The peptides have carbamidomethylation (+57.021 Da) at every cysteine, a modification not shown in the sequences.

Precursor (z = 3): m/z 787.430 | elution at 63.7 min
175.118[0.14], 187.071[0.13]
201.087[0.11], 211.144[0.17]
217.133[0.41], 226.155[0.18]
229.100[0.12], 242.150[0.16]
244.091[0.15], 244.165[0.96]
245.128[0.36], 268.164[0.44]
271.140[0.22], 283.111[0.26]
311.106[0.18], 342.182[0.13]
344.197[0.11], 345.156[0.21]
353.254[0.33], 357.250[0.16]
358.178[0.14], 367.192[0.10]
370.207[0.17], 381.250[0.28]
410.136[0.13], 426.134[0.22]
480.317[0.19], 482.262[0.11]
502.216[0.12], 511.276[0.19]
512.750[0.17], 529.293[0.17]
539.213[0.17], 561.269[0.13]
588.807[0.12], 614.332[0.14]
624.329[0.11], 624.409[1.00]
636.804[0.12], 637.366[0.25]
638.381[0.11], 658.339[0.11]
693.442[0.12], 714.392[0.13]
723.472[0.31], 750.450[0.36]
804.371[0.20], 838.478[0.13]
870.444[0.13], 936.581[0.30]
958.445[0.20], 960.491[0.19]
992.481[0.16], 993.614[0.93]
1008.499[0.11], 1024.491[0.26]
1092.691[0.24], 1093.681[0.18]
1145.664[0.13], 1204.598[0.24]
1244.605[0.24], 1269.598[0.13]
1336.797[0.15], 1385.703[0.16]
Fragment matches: 226.155 y2-H2O, 244.165 y2, 268.164 internal PGL, 271.140 internal VGGG, 283.111 a2, 311.106 b2, 344.197 internal PFV, 357.250 y3, 358.178 internal PM[+15.9949]L, 381.250 internal PGLI, 426.134 b3, 512.750 b8 2+, 539.213 b4, 561.269 b9 2+, 624.409 y6, 723.472 y7, 936.581 y10, 960.491 b8-CH4SO, 993.614 y11, 1024.491 b8, 1092.691 y12, 1336.797 y14
Top hit: M[+15.9949]YDLKPM[+15.9949]LPFVGGGVVPGLIPK - almost certain
PTMs: oxidation on M1 and oxidation on M7; Formula: C111H178N24O28S2; Intensity explained: 49%; Bond coverage: 12 of 21; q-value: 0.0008; Species: Pseudoramibacter alactolyticus; Neutral mass: 2359.268 Da

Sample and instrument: Species listed for the study: Anaerostipes caccae and Pseudoramibacter alactolyticus. Recorded for this sample: material: cells; time: mid-exponential phase. Digestion was done with trypsin. The instrument was Q Exactive, and the fragmentation method was HCD.